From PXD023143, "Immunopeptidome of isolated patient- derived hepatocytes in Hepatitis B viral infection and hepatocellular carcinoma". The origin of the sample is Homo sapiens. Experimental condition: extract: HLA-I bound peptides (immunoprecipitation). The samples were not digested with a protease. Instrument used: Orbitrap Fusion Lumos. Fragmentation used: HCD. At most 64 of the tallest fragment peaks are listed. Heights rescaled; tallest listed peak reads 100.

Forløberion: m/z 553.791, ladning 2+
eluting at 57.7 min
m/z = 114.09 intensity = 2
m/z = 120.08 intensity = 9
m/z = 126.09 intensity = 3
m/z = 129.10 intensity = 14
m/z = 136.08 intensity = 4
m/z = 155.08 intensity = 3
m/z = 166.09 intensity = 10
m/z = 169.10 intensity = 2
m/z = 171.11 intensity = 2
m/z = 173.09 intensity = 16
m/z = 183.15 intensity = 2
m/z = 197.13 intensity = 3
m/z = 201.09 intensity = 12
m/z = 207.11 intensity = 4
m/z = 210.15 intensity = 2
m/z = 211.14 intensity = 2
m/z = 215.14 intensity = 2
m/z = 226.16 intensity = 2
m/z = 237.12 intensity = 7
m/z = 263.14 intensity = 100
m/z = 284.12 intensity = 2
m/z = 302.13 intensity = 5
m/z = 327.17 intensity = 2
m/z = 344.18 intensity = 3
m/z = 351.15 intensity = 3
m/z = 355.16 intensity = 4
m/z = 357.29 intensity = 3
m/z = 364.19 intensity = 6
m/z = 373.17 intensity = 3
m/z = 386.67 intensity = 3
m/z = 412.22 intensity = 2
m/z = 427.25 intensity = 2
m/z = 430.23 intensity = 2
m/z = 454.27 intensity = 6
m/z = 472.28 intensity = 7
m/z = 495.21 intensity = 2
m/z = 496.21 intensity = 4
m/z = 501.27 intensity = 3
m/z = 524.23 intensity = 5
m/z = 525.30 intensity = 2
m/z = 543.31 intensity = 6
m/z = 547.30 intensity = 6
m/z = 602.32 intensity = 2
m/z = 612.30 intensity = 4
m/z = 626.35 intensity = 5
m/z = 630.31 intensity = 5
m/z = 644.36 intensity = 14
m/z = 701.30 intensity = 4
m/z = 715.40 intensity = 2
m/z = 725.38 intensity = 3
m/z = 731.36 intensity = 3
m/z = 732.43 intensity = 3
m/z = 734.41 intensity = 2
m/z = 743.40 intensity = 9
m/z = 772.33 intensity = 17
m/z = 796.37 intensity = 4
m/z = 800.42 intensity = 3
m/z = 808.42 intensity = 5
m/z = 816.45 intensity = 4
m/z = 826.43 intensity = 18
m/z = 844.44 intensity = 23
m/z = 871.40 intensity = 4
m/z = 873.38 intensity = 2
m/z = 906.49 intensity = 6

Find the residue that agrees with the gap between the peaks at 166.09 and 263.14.
The match is proline (P): gap 97.05, residue mass 97.05.

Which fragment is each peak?
166.09 = y1 +F | 263.14 = y2 +P | 364.19 = y3 +T | 734.41 = y6 +KEL | 906.49 = y8 +TA | 201.09 = b2 +AE | 302.13 = b3 +T | 373.17 = b4 +A | 501.27 = b5 +K | 630.31 = b6 +E | 743.40 = b7 +L | 844.44 = b8 +T | 284.12 = b3-H2O | 355.16 = b4-H2O | 612.30 = b6-H2O | 725.38 = b7-H2O | 826.43 = b8-H2O | 173.09 = a2 | 602.32 = a6 | 715.40 = a7 | 816.45 = a8 | 197.13 = int LT-H2O | 215.14 = int LT | 344.18 = int ELT | 430.23 = int ETAK | 472.28 = int KELT | 120.08 = immonium F

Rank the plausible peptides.
AETAKELTPF [secure]

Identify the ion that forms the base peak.
m/z 263.14 is due to y2, that is, the last 2 residues (PF), charge 1+.

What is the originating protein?
Glycine N-acyltransferase (GLYAT, Q6IB77), residues 137 to 146.

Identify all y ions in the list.
y1, y2, y3, y6 and y8.